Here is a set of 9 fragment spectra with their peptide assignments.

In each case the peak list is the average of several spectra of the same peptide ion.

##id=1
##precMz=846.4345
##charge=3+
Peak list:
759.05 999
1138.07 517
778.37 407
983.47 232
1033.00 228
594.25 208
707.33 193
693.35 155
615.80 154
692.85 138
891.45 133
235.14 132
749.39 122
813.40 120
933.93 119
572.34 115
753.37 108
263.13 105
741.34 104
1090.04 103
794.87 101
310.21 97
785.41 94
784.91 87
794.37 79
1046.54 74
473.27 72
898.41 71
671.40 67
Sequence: VYPLVVAAHPMEPNQIAIGMSDGK
Estimated probability: 90%
Other contenders: n/a
Marked peaks: y22^3+ = 759.05; y22^2+ = 1138.07; y8 = 778.37; y19^2+ = 983.47; y20^2+ = 1033.00; y6 = 594.25; y7 = 707.33; y12^2+ = 615.80; y9 = 891.45; a2 = 235.14; y23^3+ = 813.40; y18^2+ = 933.93; b5 = 572.34; b2 = 263.13; y15^2+ isotope = 794.87; internal PLV = 310.21; y15^2+ = 794.37; b4 = 473.27; y17^2+ = 898.41; b6 = 671.40

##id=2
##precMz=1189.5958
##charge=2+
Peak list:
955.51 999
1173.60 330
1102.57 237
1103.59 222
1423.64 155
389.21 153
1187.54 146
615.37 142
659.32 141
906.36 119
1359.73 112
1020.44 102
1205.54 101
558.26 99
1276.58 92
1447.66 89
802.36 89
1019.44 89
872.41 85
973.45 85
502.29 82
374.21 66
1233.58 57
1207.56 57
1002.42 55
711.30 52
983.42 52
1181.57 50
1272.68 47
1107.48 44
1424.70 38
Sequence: VLNC[Carbamidomethyl]ATSC[Carbamidomethyl]ISVAFPQDIINQK
Estimated probability: 99%
Other contenders: n/a
Marked peaks: y8 = 955.51; y10 = 1173.60; y9 = 1102.57; y9 isotope = 1103.59; b13 = 1423.64; y3 = 389.21; b11-18 = 1187.54; y5 = 615.37; b6 = 659.32; b8 = 906.36; y12 = 1359.73; b9 isotope = 1020.44; b11 = 1205.54; b5 = 558.26; b12 = 1276.58; b9 = 1019.44; y4 = 502.29; b9-17 = 1002.42; y11 = 1272.68

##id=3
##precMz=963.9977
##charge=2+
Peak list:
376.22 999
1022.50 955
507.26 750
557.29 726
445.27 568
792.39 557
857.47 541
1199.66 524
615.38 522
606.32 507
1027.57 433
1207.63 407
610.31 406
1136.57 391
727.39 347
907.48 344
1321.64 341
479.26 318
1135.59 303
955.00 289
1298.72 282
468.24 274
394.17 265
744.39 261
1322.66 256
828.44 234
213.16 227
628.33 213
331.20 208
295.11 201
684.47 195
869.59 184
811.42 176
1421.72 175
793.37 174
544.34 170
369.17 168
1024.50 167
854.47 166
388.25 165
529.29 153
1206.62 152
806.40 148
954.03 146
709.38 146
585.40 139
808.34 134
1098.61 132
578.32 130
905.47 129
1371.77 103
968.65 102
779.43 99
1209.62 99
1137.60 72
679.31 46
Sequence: VLYMVDAIDEYAVGQLK
Estimated probability: 99%
Other contenders: n/a
Marked peaks: b3 = 376.22; y9 = 1022.50; b4 = 507.26; y4 = 445.27; b7 = 792.39; y6 = 615.38; b5 = 606.32; y10 isotope = 1136.57; y8 = 907.48; y12 = 1321.64; a4 = 479.26; y10 = 1135.59; internal YMV = 394.17; y12 isotope = 1322.66; b2 = 213.16; internal YM = 295.11; y5 = 544.34; y3 = 388.25; y11 = 1206.62; a5 = 578.32; b8 = 905.47

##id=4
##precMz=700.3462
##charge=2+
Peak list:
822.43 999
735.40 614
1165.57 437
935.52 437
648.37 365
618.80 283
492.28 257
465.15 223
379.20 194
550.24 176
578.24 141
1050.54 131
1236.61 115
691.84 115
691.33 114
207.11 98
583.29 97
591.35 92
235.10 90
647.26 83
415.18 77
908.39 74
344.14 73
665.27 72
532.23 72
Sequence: YAN[Deamidated]DLSSGVIFGR
Estimated probability: 99%
Other contenders: n/a
Marked peaks: y8 = 822.43; y7 = 735.40; y11 = 1165.57; y9 = 935.52; y6 = 648.37; y12^2+ = 618.80; y4 = 492.28; b4 = 465.15; y3 = 379.20; a5 = 550.24; b5 = 578.24; y10 = 1050.54; y12 = 1236.61; precursor-18^2+ isotope = 691.84; precursor-18^2+ = 691.33; a2 = 207.11; y11^2+ = 583.29; y5 = 591.35; b2 = 235.10; b6-18 = 647.26; internal AN[Deamidated]DL = 415.18; b9 = 908.39; internal N[Deamidated]DL = 344.14; b6 = 665.27

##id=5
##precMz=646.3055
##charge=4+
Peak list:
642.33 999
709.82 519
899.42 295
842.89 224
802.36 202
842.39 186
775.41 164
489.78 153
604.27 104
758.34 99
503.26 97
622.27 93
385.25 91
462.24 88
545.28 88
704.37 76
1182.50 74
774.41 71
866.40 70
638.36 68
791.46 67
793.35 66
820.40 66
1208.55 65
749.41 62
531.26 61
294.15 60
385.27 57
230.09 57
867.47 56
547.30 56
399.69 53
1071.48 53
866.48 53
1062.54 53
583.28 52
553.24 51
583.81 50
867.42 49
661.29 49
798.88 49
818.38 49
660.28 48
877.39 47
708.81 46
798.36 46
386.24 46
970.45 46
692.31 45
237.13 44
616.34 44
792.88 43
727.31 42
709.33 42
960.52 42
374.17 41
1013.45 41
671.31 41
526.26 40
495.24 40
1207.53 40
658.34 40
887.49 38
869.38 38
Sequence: VHGPAC[Carbamidomethyl]PFFGHPNPPAPC[Carbamidomethyl]PC[Carbamidomethyl]PLR
Estimated probability: 99%
Other contenders: n/a
Marked peaks: y5 = 642.33; b13^2+ = 709.82; y7 = 899.42; b16^2+ isotope = 842.89; y6 = 802.36; b16^2+ = 842.39; b11^2+ = 604.27; b14^2+ = 758.34; b6 = 622.27; y3 = 385.25; b5 = 462.24; y4 = 545.28; b8 = 866.40; b3 = 294.15; b15-17^2+ = 798.36; y8 = 970.45; b2 = 237.13; b9 = 1013.45; b11 = 1207.53

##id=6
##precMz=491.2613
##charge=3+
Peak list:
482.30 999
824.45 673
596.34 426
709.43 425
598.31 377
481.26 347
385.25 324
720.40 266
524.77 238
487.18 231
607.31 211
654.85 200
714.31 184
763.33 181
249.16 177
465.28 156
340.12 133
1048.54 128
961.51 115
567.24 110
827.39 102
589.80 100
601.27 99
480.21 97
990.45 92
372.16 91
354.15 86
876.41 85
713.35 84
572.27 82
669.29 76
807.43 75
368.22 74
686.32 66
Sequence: YLFSHDLNPPIR
Estimated probability: 99%
Other contenders: n/a
Marked peaks: y4 = 482.30; y7 = 824.45; y5 = 596.34; y6 = 709.43; y10^2+ = 598.31; y8^2+ = 481.26; y3 = 385.25; y9^2+ = 524.77; internal FSHD = 487.18; y11^2+ = 654.85; b6 = 763.33; a2 = 249.16; y4-17 = 465.28; internal SHD = 340.12; y9 = 1048.54; y8 = 961.51; y10-17^2+ = 589.80; internal HDLN = 480.21; b8 = 990.45; internal FSH = 372.16; internal FSH-18 = 354.15; b7 = 876.41; y7-17 = 807.43; y3-17 = 368.22

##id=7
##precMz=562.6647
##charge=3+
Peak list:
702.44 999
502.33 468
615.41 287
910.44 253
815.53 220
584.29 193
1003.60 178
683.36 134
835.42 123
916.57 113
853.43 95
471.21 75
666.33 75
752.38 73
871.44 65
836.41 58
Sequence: VLENQVSTISITLLR
Estimated probability: 99%
Other contenders: n/a
Marked peaks: y6 = 702.44; y4 = 502.33; y5 = 615.41; y7 = 815.53; b5 = 584.29; y9 = 1003.60; b6 = 683.36; y8 = 916.57; b8-18 = 853.43; internal ENQV = 471.21; b6-17 = 666.33; b7-18 = 752.38; b8 = 871.44

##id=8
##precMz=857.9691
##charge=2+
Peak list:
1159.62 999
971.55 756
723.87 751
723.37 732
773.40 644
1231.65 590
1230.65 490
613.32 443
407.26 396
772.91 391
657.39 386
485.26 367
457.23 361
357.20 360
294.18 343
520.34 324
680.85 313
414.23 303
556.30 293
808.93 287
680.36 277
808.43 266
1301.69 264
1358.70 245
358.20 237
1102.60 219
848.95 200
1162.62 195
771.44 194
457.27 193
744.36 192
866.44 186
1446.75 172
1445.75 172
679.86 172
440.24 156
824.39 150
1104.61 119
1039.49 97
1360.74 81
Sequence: VAVSGAAGMISNHLLFK
Estimated probability: 99%
Other contenders: n/a
Marked peaks: y10 = 1159.62; y8 = 971.55; y14^2+ isotope = 723.87; y14^2+ = 723.37; y15^2+ isotope = 773.40; y11 isotope = 1231.65; y11 = 1230.65; b8 = 613.32; y3 = 407.26; y15^2+ = 772.91; y5 = 657.39; b6 = 485.26; b4 = 357.20; y2 = 294.18; y4 = 520.34; y13^2+ 2nd isotope = 680.85; b5 = 414.23; b7 = 556.30; y16^2+ isotope = 808.93; y13^2+ isotope = 680.36; y16^2+ = 808.43; y12 = 1301.69; y13 = 1358.70; y9 = 1102.60; precursor-18^2+ = 848.95; y6 = 771.44; a6 = 457.27; b9 = 744.36; y14 isotope = 1446.75; y14 = 1445.75; y13^2+ = 679.86

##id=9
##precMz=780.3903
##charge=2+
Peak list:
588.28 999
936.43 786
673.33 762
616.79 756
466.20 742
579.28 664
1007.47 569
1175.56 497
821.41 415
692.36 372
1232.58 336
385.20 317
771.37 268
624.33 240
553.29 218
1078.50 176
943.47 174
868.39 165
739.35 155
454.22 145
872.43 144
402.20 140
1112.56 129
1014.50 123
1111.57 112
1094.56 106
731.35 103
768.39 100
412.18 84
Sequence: VDLGPAADEIIGSM[Oxidation]R
Estimated probability: 99%
Other contenders: n/a
Marked peaks: y11^2+ = 588.28; y8 = 936.43; y13^2+ = 673.33; y12^2+ = 616.79; y4 = 466.20; y5 = 579.28; y9 = 1007.47; y11 = 1175.56; y7 = 821.41; y6 = 692.36; y12 = 1232.58; b4 = 385.20; precursor-18^2+ = 771.37; b7 = 624.33; b6 = 553.29; y10 = 1078.50; y9-64 = 943.47; b9 = 868.39; b8 = 739.35; y8-64 = 872.43; y7-18^2+ = 402.20; y11-64 isotope = 1112.56; y10-64 = 1014.50; y11-64 = 1111.57; b11 = 1094.56

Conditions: The sample under study is from Zea mays. Fragmented by CID.